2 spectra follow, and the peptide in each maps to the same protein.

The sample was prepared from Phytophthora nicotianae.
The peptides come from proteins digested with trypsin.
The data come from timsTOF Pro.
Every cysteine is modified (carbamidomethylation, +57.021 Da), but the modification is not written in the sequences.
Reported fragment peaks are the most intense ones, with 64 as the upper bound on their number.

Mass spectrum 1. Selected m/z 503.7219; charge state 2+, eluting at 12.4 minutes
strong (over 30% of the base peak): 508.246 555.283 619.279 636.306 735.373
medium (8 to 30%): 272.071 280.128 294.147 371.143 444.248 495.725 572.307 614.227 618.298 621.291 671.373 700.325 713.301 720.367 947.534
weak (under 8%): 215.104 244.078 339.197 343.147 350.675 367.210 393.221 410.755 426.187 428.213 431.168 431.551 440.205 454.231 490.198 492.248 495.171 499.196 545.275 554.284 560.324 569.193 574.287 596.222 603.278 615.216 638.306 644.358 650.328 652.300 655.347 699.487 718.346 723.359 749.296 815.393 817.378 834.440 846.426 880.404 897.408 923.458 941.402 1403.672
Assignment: [-17.0265]-QCVQDVM[+15.9949]K (99%)
Fragment ions: 215.10 is internal DV; 244.08 is a_2; 272.07 is b_2; 294.15 is y_2; 343.15 is a_3; 371.14 is b_3; 393.22 is y_3; 444.25 is y_4-CH4SO; 490.20 is internal QDVM[+15.9949]; 499.20 is b_4; 508.25 is y_4; 572.31 is y_5-CH4SO; 596.22 is b_5-H2O; 614.23 is b_5; 618.30 is y_5-H2O; 619.28 is y_5-NH3; 636.31 is y_5; 671.37 is y_6-CH4SO; 713.30 is b_6; 718.35 is y_6-NH3; 735.37 is y_6

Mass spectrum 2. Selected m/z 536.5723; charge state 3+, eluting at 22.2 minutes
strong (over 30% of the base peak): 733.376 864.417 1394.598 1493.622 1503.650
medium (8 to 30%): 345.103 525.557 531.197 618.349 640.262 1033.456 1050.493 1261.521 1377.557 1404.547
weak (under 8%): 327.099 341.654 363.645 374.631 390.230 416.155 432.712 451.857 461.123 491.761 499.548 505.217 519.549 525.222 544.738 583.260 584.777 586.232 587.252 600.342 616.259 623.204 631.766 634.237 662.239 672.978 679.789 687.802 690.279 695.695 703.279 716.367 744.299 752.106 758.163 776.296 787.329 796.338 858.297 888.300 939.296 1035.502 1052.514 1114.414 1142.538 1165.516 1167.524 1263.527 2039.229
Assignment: NVDNDWMDEVKDK (99%)
Fragment ions: 345.10 is internal DND; 416.16 is internal NDW; 432.71 is y_7²⁺; 583.26 is y_9²⁺; 600.34 is y_5-H2O; 618.35 is y_5; 733.38 is y_6; 744.30 is b_6; 864.42 is y_7; 1050.49 is y_8; 1165.52 is y_9; 1377.56 is y_11-NH3; 1394.60 is y_11

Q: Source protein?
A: Elicitin protein SOL2C-D-E (AM587_10014424, W2GDH4).

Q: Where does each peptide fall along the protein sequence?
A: QCVQDVMK (43-50), NVDNDWMDEVKDK (63-75).

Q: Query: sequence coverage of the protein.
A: Of 145 residues, they cover 21 (14%).